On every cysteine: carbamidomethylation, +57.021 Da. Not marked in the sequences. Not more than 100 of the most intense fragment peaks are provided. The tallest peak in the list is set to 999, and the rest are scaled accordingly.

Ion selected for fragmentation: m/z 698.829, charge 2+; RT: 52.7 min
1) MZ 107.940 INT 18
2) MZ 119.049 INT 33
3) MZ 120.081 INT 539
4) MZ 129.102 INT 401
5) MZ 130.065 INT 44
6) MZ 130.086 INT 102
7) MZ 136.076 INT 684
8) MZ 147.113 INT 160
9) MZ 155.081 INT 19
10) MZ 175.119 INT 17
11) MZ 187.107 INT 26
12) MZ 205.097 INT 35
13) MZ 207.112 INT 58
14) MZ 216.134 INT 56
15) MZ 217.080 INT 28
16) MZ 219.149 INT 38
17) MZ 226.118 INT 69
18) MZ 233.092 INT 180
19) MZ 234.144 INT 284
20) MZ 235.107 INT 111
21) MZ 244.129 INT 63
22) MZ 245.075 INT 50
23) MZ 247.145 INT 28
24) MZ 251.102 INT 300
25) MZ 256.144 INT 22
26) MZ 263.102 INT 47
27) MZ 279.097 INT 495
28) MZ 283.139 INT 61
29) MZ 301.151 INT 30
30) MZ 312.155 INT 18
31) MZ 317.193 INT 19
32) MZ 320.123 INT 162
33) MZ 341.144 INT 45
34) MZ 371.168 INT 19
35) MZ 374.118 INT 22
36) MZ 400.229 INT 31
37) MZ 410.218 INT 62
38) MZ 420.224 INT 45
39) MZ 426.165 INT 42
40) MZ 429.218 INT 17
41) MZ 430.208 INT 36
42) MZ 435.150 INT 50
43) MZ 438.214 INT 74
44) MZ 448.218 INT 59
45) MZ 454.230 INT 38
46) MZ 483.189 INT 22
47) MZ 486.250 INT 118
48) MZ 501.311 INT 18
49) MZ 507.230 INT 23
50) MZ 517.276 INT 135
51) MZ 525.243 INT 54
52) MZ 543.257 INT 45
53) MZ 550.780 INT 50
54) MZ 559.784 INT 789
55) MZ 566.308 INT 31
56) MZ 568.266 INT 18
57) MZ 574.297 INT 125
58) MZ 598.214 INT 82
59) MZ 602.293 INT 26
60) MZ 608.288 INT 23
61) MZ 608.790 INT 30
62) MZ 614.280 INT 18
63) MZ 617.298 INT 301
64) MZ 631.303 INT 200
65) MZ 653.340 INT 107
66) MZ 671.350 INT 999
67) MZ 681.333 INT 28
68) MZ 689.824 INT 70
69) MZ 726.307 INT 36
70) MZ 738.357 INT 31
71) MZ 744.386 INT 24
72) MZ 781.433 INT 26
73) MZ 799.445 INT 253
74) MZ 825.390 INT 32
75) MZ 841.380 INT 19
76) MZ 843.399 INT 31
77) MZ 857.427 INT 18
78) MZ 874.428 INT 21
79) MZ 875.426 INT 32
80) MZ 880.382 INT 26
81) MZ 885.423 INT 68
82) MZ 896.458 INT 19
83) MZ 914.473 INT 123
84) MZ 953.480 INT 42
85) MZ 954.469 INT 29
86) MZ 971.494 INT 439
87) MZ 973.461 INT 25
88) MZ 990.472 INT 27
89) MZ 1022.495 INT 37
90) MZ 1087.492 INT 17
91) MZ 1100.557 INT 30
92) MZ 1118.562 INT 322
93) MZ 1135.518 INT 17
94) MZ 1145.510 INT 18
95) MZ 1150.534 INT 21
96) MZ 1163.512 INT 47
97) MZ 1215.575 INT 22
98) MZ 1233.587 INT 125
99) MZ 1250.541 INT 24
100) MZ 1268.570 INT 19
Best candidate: YDFGDKPGPWSK (near certain)
Modified residues: none; Molecular formula: C66H89N15O19; Intensity explained: 82%; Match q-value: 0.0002; Protein match: Branched-chain-amino-acid aminotransferase (ilvE, D8DVK1); Measured neutral mass: 1395.643 Da; Order taken from the database: none
Labelled peaks: y1 (147.113), y2 (234.144), y3 (420.224), y4 (517.276), y5 (574.297), y6 (671.350), y7 (799.445), y7^2 (400.229), y8 (914.473), y9 (971.494), y9^2 (486.250), y10 (1118.562), y10^2 (559.784), y11 (1233.587), y11^2 (617.298), b2 (279.097), b3 (426.165), b4 (483.189), b5 (598.214), b6 (726.307), b8 (880.382), b10 (1163.512), b11 (1250.541), y1-18 (129.102), y1-17 (130.086), y2-18 (216.134), y6-18 (653.340), y7-18 (781.433), y8-18 (896.458), y9-18 (953.480), y9-17 (954.469), y10-18 (1100.557), y10-18^2 (550.780), y11-18 (1215.575), y11-18^2 (608.288), y11-17^2 (608.790), b10-18 (1145.510), a2 (251.102), a10 (1135.518), precursor-18^2 (689.824), int. PG (155.081), int. FG (205.097), int. DF-28 (235.107), int. DK (244.129), int. DF (263.102), int. GDK (301.151), int. DFG (320.123), int. DFGD (435.150), int. PGPW (438.214), int. FGDK (448.218), int. PGPWS (525.243), imm(F) (120.081), imm(Y) (136.076)
Probable co-eluting peptide: DEEFDEEAIAAR, 2+, precursor 697.81. Ions: y1 (175.119), b2 (245.075), y3 (317.193), b3 (374.118), y5 (501.311), y8 (874.428), y10 (1150.534)

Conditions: Origin (species): Segatella baroniae B14. Experimental condition: strain: B14; material: cells; medium: M2-B. The digesting enzyme was trypsin. Instrument used: Q Exactive HF. Fragmentation used: HCD.